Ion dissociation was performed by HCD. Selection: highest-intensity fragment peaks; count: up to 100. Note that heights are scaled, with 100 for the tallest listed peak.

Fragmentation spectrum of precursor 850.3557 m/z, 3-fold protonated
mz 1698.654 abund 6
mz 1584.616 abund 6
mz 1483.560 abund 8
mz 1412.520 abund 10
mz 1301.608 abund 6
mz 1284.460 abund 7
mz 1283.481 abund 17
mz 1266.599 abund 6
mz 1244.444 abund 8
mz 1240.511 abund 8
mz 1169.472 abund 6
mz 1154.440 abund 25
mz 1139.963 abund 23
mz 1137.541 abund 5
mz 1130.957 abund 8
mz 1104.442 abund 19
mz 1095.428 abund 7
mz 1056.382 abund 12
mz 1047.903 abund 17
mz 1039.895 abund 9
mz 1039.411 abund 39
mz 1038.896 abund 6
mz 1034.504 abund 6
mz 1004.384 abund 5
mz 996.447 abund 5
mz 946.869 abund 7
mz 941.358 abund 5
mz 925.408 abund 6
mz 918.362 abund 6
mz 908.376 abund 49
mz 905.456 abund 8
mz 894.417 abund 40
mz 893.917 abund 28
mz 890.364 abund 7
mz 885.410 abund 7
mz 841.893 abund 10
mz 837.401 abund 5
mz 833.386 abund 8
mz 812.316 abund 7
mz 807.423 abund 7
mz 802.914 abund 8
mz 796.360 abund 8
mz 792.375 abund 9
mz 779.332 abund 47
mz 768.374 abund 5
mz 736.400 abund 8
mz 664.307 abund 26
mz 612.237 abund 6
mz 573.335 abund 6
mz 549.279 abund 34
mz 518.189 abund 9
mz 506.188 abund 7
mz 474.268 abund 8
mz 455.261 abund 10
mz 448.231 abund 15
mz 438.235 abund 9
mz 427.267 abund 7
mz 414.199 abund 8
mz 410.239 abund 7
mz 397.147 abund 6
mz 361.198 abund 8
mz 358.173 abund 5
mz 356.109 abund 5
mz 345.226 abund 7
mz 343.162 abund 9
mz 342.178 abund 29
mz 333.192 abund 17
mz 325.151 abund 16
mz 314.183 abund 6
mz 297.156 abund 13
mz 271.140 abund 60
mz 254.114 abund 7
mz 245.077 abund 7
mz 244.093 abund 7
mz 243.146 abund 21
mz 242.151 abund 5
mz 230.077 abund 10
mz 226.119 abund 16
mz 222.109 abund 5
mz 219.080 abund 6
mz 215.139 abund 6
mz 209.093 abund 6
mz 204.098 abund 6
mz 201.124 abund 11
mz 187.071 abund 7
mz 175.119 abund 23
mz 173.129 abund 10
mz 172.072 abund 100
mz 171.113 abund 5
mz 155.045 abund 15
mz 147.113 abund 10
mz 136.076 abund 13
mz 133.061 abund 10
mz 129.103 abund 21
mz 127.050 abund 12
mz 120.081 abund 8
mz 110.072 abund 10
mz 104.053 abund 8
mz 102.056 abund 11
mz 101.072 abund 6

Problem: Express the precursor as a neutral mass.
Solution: The m/z less the proton mass (1.00728), all multiplied by 3, is 2548.045 Da.

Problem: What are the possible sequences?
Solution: GNVALSDGHNTAEEDMEDDTSWR
Probability correct: 99%

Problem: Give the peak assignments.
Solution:
imm. E	102.056
imm. M	104.053
imm. H	110.072
b2-NH3	155.045
int VA	171.113
b2	172.072
int LS-CO	173.129
y1	175.119
int LS	201.124
a3	243.146
int ED	245.077
b3-NH3	254.114
b3	271.140
a4	314.183
b4-NH3	325.151
b4	342.178
y2	361.198
int SDGH	397.147
a5	427.267
b5-NH3	438.235
y3	448.231
b5	455.261
y4	549.279
y5	664.307
y6	779.332
b9-H2O	833.386
y7-H2O	890.364
y7	908.376
y15++	918.362
y16++	946.869
y17++	1004.384
y18-H2O++	1038.896
y8	1039.411
y18++	1047.903
y19++	1104.442
y20-H2O++	1130.957
y20++	1139.963
y9	1154.440
y10	1283.481
y11	1412.520
y12	1483.560
y13	1584.616
y14	1698.654

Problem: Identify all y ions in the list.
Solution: y1, y2, y3, y4, y5, y6, y7, y8, y9, y10, y11, y12, y13, y14, y15, y16, y17, y18, y19 and y20.